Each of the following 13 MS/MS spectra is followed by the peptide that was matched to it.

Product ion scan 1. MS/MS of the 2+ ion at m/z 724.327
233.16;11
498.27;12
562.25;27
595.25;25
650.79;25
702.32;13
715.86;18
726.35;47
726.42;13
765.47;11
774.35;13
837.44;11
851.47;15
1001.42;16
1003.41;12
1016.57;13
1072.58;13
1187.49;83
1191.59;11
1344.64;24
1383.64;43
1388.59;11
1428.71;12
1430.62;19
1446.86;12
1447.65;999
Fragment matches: 1001.42 [y7+], 1187.49 [y8+], 650.79 [y9++], 774.35 [y6-CH4SO+], 233.16 [a2+], 1447.65 [precursor+]
Possible sequences:
#1 FIWYM[+15.9949]EYSHR (confidence 0.90)
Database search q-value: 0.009

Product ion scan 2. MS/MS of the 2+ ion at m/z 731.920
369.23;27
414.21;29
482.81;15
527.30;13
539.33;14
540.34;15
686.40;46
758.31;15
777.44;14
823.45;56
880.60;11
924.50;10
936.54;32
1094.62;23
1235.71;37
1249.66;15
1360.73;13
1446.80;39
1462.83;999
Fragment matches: 369.23 [y3+], 539.33 [y5+], 686.40 [y6+], 823.45 [y7+], 936.54 [y8+], 1235.71 [y10+], 414.21 [b3+], 527.30 [b4+], 777.44 [b6+], 924.50 [b7+], 1094.62 [b9+], 1462.83 [precursor+]
Possible sequences:
#1 LNWILHFGLPPR (confidence 0.99)
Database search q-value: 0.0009

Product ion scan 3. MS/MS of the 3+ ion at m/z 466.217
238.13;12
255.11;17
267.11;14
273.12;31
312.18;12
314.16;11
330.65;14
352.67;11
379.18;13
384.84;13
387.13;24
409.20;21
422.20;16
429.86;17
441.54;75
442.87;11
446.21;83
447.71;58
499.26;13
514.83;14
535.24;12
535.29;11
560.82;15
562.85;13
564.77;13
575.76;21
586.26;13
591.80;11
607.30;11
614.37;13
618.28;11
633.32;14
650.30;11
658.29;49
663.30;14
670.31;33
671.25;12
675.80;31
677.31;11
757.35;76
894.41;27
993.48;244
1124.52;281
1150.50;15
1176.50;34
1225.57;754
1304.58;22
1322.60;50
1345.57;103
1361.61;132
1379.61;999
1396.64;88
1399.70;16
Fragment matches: 312.18 [y2+], 658.29 [y4+], 757.35 [y5+], 379.18 [y5++], 894.41 [y6+], 447.71 [y6++], 993.48 [y7+], 1124.52 [y8+], 1225.57 [y9+], 409.20 [y9+++], 670.31 [y10++], 273.12 [b3+], 1322.60 [y10-NH3+], 255.11 [b3-H2O+], 387.13 [b4-NH3+], 446.21 [int. NTMV]
Possible sequences:
#1 GNTMVHVC[+57.0215]WHR (confidence 0.99)
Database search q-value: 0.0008

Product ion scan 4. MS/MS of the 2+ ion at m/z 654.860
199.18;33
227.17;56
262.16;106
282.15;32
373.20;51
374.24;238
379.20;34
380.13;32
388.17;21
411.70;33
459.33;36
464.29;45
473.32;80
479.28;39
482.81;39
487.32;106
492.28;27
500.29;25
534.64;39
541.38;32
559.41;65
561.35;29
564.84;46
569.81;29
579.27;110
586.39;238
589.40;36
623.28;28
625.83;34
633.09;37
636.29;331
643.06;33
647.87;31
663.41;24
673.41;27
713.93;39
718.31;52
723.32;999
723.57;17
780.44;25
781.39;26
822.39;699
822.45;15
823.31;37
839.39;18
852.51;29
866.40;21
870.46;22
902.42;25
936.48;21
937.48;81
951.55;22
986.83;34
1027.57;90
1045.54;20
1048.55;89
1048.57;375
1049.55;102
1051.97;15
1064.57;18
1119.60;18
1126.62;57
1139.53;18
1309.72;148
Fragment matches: 579.27 [y4+], 636.29 [y5+], 723.32 [y6+], 822.39 [y7+], 411.70 [y7++], 1048.55 [y9+], 374.24 [b3+], 487.32 [b4+], 586.39 [b5+], 459.33 [a4+], 199.18 [int. II-CO], 227.17 [int. II]
Possible sequences:
#1 FIILVSGFC[+57.0215]PR (confidence 0.99)
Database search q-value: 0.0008

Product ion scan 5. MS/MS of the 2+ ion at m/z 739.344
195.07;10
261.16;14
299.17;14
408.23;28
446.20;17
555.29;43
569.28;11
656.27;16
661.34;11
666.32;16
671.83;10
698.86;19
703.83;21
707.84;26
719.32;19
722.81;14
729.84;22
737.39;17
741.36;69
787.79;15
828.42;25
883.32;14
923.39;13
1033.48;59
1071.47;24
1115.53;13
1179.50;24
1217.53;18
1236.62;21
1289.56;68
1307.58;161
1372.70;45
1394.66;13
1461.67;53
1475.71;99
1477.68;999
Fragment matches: 261.16 [y2+], 408.23 [y3+], 555.29 [y4+], 828.42 [y7+], 1179.50 [y10+], 1307.58 [y11+], 703.83 [y12++], 299.17 [b3+], 446.20 [b4+], 923.39 [b9+], 1217.53 [b11+], 1289.56 [y11-H2O+], 1477.68 [precursor+]
Possible sequences:
#1 AVQM[+15.9949]GM[+15.9949]SSVFFNK (confidence 0.99)
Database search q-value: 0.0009

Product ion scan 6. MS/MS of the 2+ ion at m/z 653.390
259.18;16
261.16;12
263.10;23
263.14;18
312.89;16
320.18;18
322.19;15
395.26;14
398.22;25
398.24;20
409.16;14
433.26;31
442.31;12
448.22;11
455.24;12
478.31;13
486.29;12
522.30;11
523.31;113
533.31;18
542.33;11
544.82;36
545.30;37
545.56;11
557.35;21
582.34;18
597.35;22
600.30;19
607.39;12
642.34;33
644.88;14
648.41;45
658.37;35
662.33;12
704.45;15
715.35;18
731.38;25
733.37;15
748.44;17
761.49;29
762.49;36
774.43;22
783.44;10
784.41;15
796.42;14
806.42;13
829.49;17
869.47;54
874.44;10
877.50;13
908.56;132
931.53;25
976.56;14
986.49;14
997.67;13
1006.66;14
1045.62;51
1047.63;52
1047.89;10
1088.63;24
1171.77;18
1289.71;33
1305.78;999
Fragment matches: 478.31 [y4+], 648.41 [y6+], 761.49 [y7+], 908.56 [y8+], 1045.62 [y9+], 523.31 [y9++], 261.16 [b2+], 398.22 [b3+], 658.37 [b5+], 1088.63 [b9+], 544.82 [b9++], 644.88 [precursor-NH3++], 1305.78 [precursor+], 455.24 [int. HFLG]
Possible sequences:
#1 LFHFLGIFLAK (confidence 0.99)
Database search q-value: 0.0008

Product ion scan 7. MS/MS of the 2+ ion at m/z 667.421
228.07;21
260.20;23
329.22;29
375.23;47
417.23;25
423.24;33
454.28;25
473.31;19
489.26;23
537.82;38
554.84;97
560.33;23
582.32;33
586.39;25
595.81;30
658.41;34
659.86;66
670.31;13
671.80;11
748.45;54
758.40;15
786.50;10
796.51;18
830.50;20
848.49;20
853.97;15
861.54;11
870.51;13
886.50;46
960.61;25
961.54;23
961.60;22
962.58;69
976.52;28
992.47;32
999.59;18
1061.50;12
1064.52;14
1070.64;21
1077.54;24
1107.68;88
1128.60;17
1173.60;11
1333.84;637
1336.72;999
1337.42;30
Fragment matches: 260.20 [y2+], 748.45 [y6+], 861.54 [y7+], 960.61 [y8+], 1107.68 [y9+], 473.31 [b4+], 586.39 [b5+], 537.82 [b9++], 658.41 [precursor-H2O++], 1333.84 [precursor+]
Possible sequences:
#1 IIFVITHHLLK (confidence 0.90)
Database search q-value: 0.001

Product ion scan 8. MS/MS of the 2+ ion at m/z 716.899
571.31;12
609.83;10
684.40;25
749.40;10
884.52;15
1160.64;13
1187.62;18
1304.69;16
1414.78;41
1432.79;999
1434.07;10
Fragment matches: 571.31 [y5+], 684.40 [y6+], 884.52 [y8+], 1304.69 [y11+], 749.40 [b6+], 1187.62 [b10+], 1432.79 [precursor+]
Possible sequences:
#1 KFC[+57.0215]LSILTSHVK (confidence 0.90)
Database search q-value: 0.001

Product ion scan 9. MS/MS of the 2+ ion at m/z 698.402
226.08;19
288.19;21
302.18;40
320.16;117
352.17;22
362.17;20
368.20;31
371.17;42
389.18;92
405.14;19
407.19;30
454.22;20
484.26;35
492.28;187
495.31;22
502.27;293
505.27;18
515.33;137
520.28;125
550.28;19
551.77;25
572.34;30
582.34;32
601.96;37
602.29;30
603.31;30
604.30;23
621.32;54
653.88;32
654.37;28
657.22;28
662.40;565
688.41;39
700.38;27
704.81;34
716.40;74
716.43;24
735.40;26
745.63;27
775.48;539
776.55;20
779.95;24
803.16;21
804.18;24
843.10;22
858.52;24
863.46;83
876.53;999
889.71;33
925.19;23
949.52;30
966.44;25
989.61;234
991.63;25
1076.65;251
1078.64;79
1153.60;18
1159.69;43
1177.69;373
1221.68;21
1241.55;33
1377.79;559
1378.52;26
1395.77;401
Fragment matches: 515.33 [y4+], 662.40 [y5+], 775.48 [y6+], 876.53 [y7+], 989.61 [y8+], 495.31 [y8++], 1076.65 [y9+], 1177.69 [y10+], 320.16 [b3+], 407.19 [b4+], 520.28 [b5+], 621.32 [b6+], 1221.68 [b11+], 858.52 [y7-H2O+], 1159.69 [y10-H2O+], 653.88 [y11-H2O++], 654.37 [y11-NH3++], 389.18 [b4-H2O+], 502.27 [b5-H2O+], 603.31 [b6-H2O+], 716.40 [b7-H2O+], 863.46 [b8-H2O+], 492.28 [a5+]
Possible sequences:
#1 AFTSITLFNILR (confidence 0.99)
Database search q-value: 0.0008

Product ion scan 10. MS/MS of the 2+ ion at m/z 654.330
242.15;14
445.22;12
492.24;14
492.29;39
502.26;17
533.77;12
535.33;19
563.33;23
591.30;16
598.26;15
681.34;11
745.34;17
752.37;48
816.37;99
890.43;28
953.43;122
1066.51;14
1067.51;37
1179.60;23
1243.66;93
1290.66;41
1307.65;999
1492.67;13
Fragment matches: 598.26 [y4+], 745.34 [y5+], 816.37 [y6+], 953.43 [y7+], 1066.51 [y8+], 1179.60 [y9+], 242.15 [b3+], 492.29 [b5+], 563.33 [b6+], 752.37 [y6-CH4SO+], 535.33 [a6+], 1307.65 [precursor+]
Possible sequences:
#1 GAILHAFEM[+15.9949]FR (confidence 0.99)
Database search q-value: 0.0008

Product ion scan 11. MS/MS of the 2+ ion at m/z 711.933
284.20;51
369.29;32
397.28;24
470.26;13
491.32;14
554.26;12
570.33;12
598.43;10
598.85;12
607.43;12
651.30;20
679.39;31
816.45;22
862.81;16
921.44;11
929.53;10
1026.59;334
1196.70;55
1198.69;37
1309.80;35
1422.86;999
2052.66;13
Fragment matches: 679.39 [y5+], 816.45 [y6+], 929.53 [y7+], 1026.59 [y8+], 1196.70 [y10+], 598.85 [y10++], 1309.80 [y11+], 284.20 [b3+], 397.28 [b4+], 607.43 [b6+], 369.29 [a4+], 1422.86 [precursor+]
Possible sequences:
#1 LIGLPIHMLFLR (confidence 0.99)
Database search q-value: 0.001

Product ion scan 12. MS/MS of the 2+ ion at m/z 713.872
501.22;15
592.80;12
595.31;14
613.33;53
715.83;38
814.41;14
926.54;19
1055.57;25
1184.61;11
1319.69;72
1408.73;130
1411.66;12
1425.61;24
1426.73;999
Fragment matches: 926.54 [y7+], 1055.57 [y8+], 1184.61 [y9+], 592.80 [y9++], 501.22 [b4+], 1426.73 [precursor+]
Possible sequences:
#1 ELEERIMELHK (confidence 0.90)
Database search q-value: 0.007

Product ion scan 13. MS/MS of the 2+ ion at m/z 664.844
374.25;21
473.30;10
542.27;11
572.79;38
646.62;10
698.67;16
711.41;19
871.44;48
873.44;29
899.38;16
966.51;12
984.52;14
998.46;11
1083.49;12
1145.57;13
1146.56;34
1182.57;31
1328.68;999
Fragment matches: 473.30 [y4+], 711.41 [y6+], 871.44 [y7+], 984.52 [y8+], 572.79 [y9++], 1083.49 [b9+], 1182.57 [b10+], 966.51 [y8-H2O+], 1328.68 [precursor+]
Possible sequences:
#1 AIC[+57.0215]LC[+57.0215]HTVQVK (confidence 0.90)
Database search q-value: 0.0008

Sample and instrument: Organism(s): Mus musculus. Peptides were generated by digestion with trypsin. The mass spectrometer used for acquisition was timsTOF Pro. Peaks come from MaxQuant's processed lists, in which most multiply charged fragments are given as 1+.